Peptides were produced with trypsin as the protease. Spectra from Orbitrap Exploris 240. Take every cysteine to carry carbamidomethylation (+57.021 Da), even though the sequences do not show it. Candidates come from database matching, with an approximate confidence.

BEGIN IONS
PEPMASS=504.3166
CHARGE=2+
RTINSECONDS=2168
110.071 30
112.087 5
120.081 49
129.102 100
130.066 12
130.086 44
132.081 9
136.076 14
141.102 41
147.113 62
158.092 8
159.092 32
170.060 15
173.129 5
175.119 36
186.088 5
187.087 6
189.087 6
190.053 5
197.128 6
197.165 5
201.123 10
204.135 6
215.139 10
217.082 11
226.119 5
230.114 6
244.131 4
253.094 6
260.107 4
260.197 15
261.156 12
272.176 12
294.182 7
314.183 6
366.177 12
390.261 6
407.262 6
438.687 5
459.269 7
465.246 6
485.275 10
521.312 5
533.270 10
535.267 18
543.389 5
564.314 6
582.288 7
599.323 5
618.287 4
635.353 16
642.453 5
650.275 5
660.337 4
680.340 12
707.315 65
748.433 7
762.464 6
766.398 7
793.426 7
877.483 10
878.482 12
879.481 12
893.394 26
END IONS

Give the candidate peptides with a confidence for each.
LDHVVAIIK - almost certain, 99%

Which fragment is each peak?
129.10 is y1-H2O, 147.11 is y1, 130.09 is y1-NH3, 110.07 is Imm-H, 635.35 is b6, 260.20 is y2, 366.18 is b3, 201.12 is a2, 748.43 is b7, 390.26 is y7^2, 465.25 is b4, 564.31 is b5, 543.39 is y5, 642.45 is y6